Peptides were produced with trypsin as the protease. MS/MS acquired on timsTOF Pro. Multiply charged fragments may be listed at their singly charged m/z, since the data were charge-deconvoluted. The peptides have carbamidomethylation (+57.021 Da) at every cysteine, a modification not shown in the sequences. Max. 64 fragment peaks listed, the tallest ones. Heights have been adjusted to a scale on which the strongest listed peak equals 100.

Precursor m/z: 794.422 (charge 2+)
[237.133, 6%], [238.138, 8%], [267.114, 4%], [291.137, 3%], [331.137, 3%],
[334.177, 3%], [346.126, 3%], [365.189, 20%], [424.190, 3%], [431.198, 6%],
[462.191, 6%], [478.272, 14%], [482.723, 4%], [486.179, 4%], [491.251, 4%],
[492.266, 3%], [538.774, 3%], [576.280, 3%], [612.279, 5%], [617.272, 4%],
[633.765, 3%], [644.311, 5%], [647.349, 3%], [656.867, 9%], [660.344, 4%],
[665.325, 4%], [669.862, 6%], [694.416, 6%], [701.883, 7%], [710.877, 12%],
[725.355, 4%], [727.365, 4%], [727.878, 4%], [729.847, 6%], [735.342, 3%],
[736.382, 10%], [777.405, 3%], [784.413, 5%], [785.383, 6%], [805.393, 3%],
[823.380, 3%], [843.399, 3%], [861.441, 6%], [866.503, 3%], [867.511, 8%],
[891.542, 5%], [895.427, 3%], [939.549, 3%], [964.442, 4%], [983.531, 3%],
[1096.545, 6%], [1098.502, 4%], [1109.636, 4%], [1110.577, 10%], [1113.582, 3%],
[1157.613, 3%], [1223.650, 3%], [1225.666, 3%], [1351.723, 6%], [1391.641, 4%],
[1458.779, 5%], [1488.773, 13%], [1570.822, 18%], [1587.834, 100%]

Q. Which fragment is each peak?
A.
| m/z | ion |
|---|---|
| 1587.834 | p |
| 365.189 | b3 |
| 478.272 | b4 |
| 1488.773 | y13 |
| 1110.577 | y10 |
| 736.382 | y13-NH3(2+) |
| 1351.723 | y12 |
| 237.133 | b2 |
| 694.416 | y6 |
| 482.723 | b9-NH3(2+) |
| 964.442 | b9-NH3 |
| 823.380 | b7 |
| 1223.650 | y11 |
| 538.774 | b10-H2O(2+) |
| 346.126 | internal EDT |
| 866.503 | y8 |
| 805.393 | b7-H2O |

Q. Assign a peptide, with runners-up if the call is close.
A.
#1 VHQLEDTASIFSLK	high

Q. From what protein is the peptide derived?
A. Cyclin-dependent kinase 18 (CDK18, Q07002), residues 432 to 445.

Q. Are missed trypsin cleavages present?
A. No site was missed.

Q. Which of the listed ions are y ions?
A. y6, y8, y10, y11, y12 and y13.